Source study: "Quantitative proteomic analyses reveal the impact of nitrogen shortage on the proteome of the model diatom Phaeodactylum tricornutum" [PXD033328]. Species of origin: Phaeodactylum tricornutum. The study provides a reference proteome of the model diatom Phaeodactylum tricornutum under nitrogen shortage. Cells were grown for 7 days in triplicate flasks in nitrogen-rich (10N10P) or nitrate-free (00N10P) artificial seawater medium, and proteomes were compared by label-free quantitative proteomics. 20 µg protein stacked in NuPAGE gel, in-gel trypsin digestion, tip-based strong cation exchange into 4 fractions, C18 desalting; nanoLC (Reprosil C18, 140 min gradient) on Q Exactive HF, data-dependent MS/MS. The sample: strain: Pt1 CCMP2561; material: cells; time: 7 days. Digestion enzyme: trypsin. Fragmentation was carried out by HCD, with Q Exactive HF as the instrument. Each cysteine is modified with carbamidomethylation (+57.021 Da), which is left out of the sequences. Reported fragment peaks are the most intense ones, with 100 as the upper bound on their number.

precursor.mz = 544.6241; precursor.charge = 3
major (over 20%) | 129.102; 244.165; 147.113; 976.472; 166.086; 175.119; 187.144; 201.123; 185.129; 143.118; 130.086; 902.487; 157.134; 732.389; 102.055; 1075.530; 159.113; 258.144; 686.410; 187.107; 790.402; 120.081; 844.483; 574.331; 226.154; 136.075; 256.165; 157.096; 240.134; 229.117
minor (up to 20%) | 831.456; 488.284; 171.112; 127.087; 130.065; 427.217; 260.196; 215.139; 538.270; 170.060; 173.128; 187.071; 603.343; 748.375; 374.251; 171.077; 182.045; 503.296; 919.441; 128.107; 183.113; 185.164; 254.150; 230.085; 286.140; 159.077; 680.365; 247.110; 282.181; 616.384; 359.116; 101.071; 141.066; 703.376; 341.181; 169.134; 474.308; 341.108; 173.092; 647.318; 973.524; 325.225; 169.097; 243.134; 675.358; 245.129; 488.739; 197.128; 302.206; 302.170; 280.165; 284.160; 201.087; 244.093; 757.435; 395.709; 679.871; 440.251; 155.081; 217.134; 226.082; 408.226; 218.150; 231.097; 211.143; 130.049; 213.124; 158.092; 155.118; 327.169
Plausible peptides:
- VGTLSVVGESEAEAKR | 0.99
Modifications: none; Elemental formula: C68H118N20O26; Calculated mass: 1630.8526 Da; Matched intensity: 28%; Cleavages seen: 11 of 15
Ions assigned: 102.055 -> Imm-E; 129.102 -> a2; 157.096 -> b2; 158.092 -> y1-17; 175.119 -> y1; 240.134 -> b3-18; 258.144 -> b3; 284.160 -> internal-TLS-18; 286.140 -> internal-VGE; 302.170 -> internal-TLS; 374.251 -> y3; 395.709 -> y7^2; 440.251 -> b5-18; 488.739 -> y9^2; 503.296 -> y4; 538.270 -> y10^2; 574.331 -> y5; 703.376 -> y6; 790.402 -> y7; 919.441 -> y8; 976.472 -> y9; 1075.530 -> y10
Probably co-isolated: LAAVEETVVR (2+), giving 185.129 -> b2; 256.165 -> b3; 603.343 -> y5; 732.389 -> y6; 831.456 -> y7